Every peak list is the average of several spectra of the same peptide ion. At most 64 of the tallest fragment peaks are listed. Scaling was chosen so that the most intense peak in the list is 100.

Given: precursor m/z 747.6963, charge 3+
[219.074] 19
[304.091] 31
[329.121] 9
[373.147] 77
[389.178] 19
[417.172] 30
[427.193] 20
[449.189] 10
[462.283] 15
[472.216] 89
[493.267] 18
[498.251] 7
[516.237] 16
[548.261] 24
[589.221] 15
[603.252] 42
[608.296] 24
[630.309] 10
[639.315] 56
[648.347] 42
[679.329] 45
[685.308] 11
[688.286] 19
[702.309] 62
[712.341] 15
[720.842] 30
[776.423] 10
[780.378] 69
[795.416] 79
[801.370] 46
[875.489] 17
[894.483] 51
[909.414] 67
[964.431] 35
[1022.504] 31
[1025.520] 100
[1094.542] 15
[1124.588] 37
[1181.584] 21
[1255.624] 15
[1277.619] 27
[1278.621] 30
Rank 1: DMGIVDAVYPSALETADQAFK - secure, 99%
Molecular formula: C99H153N23O34S; Calculated monoisotopic mass: 2240.0671 Da
Peak assignments:
[219.074] 19 "a2"
[304.091] 31 "b3"
[329.121] 9 "?"
[373.147] 77 "?"
[389.178] 19 "a4"
[417.172] 30 "b4"
[427.193] 20 "?"
[449.189] 10 "?"
[462.283] 15 "?"
[472.216] 89 "?"
[493.267] 18 "y4"
[498.251] 7 "int. PSALE"
[516.237] 16 "b5"
[548.261] 24 "?"
[589.221] 15 "?"
[603.252] 42 "?"
[608.296] 24 "y5"
[630.309] 10 "y12-H2O 2+"
[639.315] 56 "y12 2+"
[648.347] 42 "?"
[679.329] 45 "y6"
[685.308] 11 "?"
[688.286] 19 "?"
[702.309] 62 "b7"
[712.341] 15 "y13-NH3 2+"
[720.842] 30 "y13 2+"
[776.423] 10 "?"
[780.378] 69 "y7"
[795.416] 79 "?"
[801.370] 46 "b8"
[875.489] 17 "?"
[894.483] 51 "?"
[909.414] 67 "y8"
[964.431] 35 "b9"
[1022.504] 31 "y9"
[1025.520] 100 "?"
[1094.542] 15 "?"
[1124.588] 37 "?"
[1181.584] 21 "?"
[1255.624] 15 "?"
[1277.619] 27 "y12"
[1278.621] 30 "y12 isotope"

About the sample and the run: In terms of species, the sample is from Zea mays. The method of fragmentation was CID.